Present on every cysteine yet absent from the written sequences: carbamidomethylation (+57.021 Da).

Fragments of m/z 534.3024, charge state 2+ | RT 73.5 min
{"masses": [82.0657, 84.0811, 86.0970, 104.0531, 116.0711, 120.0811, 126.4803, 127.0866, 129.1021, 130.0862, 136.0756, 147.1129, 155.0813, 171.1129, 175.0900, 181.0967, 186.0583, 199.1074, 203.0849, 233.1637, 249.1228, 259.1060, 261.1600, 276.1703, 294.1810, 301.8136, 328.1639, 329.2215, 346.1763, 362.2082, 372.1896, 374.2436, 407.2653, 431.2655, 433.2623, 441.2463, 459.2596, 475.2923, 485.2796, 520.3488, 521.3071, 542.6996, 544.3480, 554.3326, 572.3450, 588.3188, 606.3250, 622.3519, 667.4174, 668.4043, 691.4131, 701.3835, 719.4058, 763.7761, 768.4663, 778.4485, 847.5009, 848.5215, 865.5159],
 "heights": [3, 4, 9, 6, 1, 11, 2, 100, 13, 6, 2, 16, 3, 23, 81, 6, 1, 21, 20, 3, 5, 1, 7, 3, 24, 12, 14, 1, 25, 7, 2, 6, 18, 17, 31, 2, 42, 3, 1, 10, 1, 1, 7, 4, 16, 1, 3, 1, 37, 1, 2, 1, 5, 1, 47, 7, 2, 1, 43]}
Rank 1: AMPTFIIFK
How sure: 99%
Other candidates: nothing close
Modified residues: none; Elemental formula: C53H82N10O11S; Precursor error: +1.6 ppm; From protein: Thioredoxin domain-containing protein (SMACR_04684, A0A8S8ZNI7); Protein's organism: Sordaria macrospora; Order taken from the database: A1-M2
Ion assignments:
m/z 84.0811: Imm-K-NH3
m/z 86.0970: Imm-L/I
m/z 104.0531: Imm-M
m/z 120.0811: Imm-F
m/z 129.1021: y1-H2O
m/z 130.0862: y1-NH3
m/z 147.1129: y1
m/z 171.1129: int PT-CO
m/z 175.0900: a2
m/z 181.0967: int PT-H2O
m/z 199.1074: int PT
m/z 203.0849: b2
m/z 233.1637: int FI-CO
m/z 249.1228: int TF
m/z 261.1600: int FI
m/z 276.1703: y2-H2O
m/z 294.1810: y2
m/z 328.1639: int PTF-H2O
m/z 346.1763: int PTF
m/z 362.2082: int TFI
m/z 374.2436: int FII
m/z 407.2653: y3
m/z 433.2623: y7++
m/z 459.2596: int PTFI
m/z 475.2923: int TFII
m/z 520.3488: y4
m/z 572.3450: int PTFII
m/z 667.4174: y5
m/z 768.4663: y6
m/z 847.5009: y7-H2O
m/z 865.5159: y7

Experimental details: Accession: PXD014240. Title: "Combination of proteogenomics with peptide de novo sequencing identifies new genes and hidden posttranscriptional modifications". Taxon: Sordaria macrospora. The sample: strain: R19027 (wild type); genotype: wild type; genome: PRJNA391581; material: mycelium; time: 7 days; medium: BMM liquid medium; method: trypsin digestion, pH 8. Enzymatic digestion was performed using trypsin.